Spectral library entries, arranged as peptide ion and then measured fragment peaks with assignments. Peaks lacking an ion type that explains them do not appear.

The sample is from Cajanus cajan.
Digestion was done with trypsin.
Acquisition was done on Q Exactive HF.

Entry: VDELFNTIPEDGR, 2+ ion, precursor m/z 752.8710
158.0922 31 y1-NH3
175.1191 141 y1
187.1078 152 a2
197.1285 50 internal-TI-H2O
199.1078 59 internal-PE-CO
215.1024 470 b2
215.1394 87 internal-TI
227.1023 55 internal-PE
232.1403 672 y2
245.0766 262 internal-DE
262.1186 38 internal-FN
316.1502 45 a3
344.1450 437 b3
347.1665 112 y3
358.1599 240 internal-DEL
457.2280 54 b4
556.2358 108 y5-NH3
573.2617 999 y5
686.3464 253 y6
787.3947 303 y7
883.4313 51 y8-H2O
884.4114 173 y8-NH3
901.4370 522 y8
1031.4810 102 y9-NH3
1048.5051 500 y9
1161.5879 62 y10
Confidence in the match: 99%